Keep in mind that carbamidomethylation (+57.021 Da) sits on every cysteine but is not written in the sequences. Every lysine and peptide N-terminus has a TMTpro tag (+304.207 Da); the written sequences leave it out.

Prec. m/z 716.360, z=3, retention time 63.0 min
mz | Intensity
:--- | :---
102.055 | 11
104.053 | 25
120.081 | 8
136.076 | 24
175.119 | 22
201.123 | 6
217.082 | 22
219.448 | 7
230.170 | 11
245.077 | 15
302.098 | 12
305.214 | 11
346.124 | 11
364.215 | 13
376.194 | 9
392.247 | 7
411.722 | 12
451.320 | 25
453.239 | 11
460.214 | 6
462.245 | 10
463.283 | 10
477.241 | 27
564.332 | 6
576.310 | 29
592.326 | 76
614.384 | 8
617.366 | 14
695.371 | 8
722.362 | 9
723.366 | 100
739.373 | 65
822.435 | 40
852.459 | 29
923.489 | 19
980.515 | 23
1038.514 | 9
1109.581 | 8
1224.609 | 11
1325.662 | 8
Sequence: SAEMVTDEGAIYVTSNR
Assignment confidence: 99%
Mods: only the fixed ones; Elemental formula: C84[13C]7H148N22[15N]2O33S; Matched intensity: 80%; Bond coverage: 14 of 16; Precursor neutral mass: 2146.058 Da; Order not shown by the fragments: G9-A10, S15-N16
Assigned peaks:
102.06,E immonium
104.05,M immonium
136.08,Y immonium
175.12,y1
201.12,internal VT
217.08,internal TD
245.08,internal DE
302.10,internal DEG
305.21,whole tag
346.12,internal TDE
376.19,y3
392.25,b1
460.21,y4-NH3
463.28,b2
477.24,y4
564.33,a3
576.31,y5
592.33,b3
695.37,a4
723.37,b4
739.37,y6
822.44,b5
852.46,y7
923.49,b6
980.52,y9
1038.51,b7

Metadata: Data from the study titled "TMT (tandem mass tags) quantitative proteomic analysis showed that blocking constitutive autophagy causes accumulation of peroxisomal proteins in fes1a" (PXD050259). Sample organism: Arabidopsis thaliana. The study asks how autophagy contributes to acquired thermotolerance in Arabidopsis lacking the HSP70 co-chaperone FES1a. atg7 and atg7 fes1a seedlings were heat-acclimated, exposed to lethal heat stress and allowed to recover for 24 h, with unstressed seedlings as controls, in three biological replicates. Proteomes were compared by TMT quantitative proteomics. Sample details: material: seedlings; medium: MS solid medium. Proteolytic enzyme: trypsin. Instrument: Q Exactive HF (fragmentation by HCD).